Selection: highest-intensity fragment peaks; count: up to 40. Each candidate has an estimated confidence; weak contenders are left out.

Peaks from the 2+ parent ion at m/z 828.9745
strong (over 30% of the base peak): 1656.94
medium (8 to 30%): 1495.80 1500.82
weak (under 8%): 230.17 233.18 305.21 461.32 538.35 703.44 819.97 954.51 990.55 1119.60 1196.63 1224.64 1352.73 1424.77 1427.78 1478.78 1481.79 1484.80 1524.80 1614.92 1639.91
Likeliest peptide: [TMTpro]-RLEASEESK[TMTpro]
Conf.: 90%
Formula: C58[13C]14H123N15[15N]4O24
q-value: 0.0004
Source protein: Eukaryotic translation initiation factor 3 subunit J (EIF3J, A0A9F2RDW2)
Species: Python bivittatus
Annotated peaks: 305.21 cleaved tag | 461.32 b1 | 538.35 y2 | 703.44 b3 | 819.97 precursor-H2O(2+) | 954.51 y6 | 990.55 b6 | 1119.60 b7 | 1196.63 y8 | 1656.94 precursor

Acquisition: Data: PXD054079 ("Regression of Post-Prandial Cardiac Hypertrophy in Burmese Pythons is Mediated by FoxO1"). Organism(s): Python bivittatus. Ventricle lysed in SDS buffer, reduced/alkylated, SP3 digestion with Lys-C/trypsin, TMTpro 16-plex labelling, high-pH reversed-phase fractionation into 12 fractions, nano C18 LC on Q Exactive HF-X, HCD MS2 data-dependent top-15. Sample details: material: heart ventricle tissue; mixed: pooled feeding timepoints (TMT multiplex). The peptides result from digestion with trypsin. These spectra were measured on Q Exactive HF-X. Fragments with a clear isotope pattern were recalculated as singly charged ions.